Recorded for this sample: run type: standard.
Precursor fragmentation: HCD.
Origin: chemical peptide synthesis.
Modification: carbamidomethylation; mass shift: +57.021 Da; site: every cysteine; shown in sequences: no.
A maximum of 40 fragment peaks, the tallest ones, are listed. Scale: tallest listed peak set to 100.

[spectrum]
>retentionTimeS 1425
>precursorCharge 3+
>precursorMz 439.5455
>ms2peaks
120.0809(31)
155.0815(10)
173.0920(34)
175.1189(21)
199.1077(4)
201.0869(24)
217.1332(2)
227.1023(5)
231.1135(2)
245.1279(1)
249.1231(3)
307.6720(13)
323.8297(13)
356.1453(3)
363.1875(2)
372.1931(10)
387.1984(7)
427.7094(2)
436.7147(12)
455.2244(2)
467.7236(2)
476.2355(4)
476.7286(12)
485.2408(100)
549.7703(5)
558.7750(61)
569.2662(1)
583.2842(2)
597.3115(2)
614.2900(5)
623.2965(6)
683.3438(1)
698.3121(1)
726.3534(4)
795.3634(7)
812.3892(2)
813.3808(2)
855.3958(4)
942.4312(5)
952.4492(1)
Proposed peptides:
1) AEFPEEARPDR, probability 99%
Mods: none
Calculated monoisotopic mass: 1315.6157 Da
Matched intensity: 91%
Neutral mass: 1315.615 Da
Labelled peaks: 485.2408: y8^2 | 558.7750: y9^2 | 173.0920: a2 | 120.0809: immonium F | 201.0869: b2 | 175.1189: y1 | 323.8297: y8^3 | 307.6720: y5^2 | 476.7286: y8-NH3^2 | 436.7147: y7^2 | 372.1931: y6^2 | 387.1984: y3 | 623.2965: y10^2 | 614.2900: y10-H2O^2 | 549.7703: y9-H2O^2 | 227.1023: int. PE | 855.3958: y7-NH3 | 476.2355: y8-H2O^2 | 199.1077: int. PE-CO | 726.3534: y6-NH3 | 356.1453: int. PEE | 597.3115: y5-NH3 | 217.1332: int. FP-CO | 427.7094: y7-H2O^2 | 363.1875: y6-H2O^2 | 583.2842: int. PEEAR | 245.1279: int. FP | 952.4492: y8-NH3